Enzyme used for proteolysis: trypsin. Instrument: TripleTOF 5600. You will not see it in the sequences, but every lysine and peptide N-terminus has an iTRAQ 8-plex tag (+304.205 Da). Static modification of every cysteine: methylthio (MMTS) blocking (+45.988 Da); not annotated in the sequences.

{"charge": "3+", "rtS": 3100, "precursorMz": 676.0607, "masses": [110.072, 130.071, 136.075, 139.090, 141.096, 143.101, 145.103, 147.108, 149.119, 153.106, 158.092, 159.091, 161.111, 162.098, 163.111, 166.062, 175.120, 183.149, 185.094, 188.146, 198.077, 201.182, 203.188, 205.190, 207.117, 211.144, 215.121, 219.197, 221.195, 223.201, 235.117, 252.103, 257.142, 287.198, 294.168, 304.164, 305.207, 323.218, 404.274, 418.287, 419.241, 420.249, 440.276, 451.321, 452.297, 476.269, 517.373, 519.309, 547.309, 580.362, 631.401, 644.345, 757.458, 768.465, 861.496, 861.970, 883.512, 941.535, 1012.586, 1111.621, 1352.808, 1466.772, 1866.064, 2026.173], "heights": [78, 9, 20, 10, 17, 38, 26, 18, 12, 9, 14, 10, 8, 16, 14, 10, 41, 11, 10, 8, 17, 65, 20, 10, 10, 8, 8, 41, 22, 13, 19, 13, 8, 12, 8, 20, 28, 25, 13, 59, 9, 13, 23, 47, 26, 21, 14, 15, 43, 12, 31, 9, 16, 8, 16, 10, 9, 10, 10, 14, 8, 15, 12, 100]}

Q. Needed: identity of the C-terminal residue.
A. R = arginine.

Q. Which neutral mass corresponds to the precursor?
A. 2025.160 Da [(m/z − 1.00728) × 3].

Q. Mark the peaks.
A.
175.120	y1
1012.586	y5
1111.621	y6
517.373	b2
631.401	b3
768.465	b4
158.092	y1-NH3
547.309	y6-H2O^2
2026.173	p
110.072	immonium H

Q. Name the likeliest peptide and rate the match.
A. LVNHFVEEFKR (98%)